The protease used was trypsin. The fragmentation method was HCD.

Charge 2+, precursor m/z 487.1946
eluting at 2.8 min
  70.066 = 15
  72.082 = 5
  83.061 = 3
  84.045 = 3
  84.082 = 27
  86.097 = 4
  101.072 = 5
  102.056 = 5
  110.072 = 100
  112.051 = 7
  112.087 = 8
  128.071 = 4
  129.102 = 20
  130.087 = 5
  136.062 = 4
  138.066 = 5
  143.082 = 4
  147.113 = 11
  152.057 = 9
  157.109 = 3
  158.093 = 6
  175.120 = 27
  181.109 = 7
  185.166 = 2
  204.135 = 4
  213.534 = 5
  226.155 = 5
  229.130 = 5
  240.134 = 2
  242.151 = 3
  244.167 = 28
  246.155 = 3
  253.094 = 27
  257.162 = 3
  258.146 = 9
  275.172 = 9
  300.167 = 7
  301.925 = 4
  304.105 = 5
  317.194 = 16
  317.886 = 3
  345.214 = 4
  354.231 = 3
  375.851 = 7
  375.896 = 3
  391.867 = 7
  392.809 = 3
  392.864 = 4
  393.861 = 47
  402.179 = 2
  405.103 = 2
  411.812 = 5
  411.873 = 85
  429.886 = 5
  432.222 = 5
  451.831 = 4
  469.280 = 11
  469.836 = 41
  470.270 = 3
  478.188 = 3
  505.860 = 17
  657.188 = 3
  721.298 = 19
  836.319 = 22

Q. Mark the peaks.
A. y1 +R 175.12, y2 +A 246.16, y3 +A 317.19, y4 +D 432.22, y6 +C(cam)E 721.30, y7 +D 836.32, b2 +HD 253.09, b5 +C(cam)ED 657.19, y1-H2O 157.11, y1-NH3 158.09, y2-NH3 229.13, y3-NH3 300.17, precursor-H2O²⁺ 478.19, Imm-E-H2O 84.05, Imm-E 102.06, Imm-H 110.07, Imm-R-NH3 112.09

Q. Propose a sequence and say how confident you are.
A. HDC(cam)EDAAR
Estimated probability: 0.99

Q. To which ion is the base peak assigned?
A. Peak at m/z 110.072, assigned Imm-H: the immonium ion of histidine.